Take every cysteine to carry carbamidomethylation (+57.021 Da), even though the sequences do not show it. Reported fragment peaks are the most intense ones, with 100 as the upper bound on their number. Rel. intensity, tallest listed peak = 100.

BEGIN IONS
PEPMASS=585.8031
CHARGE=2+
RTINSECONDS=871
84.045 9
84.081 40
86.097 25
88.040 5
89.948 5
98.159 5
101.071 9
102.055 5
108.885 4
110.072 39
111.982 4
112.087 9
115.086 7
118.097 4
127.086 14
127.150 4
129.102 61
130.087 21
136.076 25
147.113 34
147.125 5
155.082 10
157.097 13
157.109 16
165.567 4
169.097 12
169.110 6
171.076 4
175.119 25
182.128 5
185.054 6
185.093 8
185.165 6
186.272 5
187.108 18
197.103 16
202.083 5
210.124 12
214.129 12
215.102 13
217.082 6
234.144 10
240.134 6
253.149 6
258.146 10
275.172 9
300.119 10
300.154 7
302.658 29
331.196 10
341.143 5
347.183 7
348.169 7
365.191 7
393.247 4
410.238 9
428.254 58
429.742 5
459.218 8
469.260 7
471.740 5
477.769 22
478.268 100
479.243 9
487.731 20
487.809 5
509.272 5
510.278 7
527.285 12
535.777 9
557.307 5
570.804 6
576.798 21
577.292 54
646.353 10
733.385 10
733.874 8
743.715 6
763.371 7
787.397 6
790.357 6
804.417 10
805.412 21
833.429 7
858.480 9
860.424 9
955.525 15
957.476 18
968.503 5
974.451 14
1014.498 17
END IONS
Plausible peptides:
- RGPPPPSSGYR (confident, 99%)
Mods: none
Chemical formula: C51H79N17O15
Theoretical neutral mass: 1169.5942 Da
Error: -2.1 ppm
Protein's organism: Echinococcus multilocularis
Measured neutral mass: 1169.592 Da
Fragment assignments: [(577.29, "precursor-NH3++"), (175.12, "y1"), (136.08, "imm. Y"), (576.80, "precursor-H2O++"), (957.48, "y9"), (1014.50, "y10"), (157.11, "y1-H2O"), (197.10, "b2-NH3"), (214.13, "b2"), (479.24, "y9++"), (112.09, "imm. R-NH3"), (860.42, "y8"), (763.37, "y7"), (833.43, "b9"), (253.15, "b5++")]

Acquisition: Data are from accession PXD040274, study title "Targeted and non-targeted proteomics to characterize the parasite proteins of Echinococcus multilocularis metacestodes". Sampled organism(s): Echinococcus multilocularis. Experimental condition: material: metacestode vesicle tissue; method: nanoLC C18, Q Exactive, data-dependent label-free. Peptides were generated by digestion with trypsin. Dissociation method: HCD.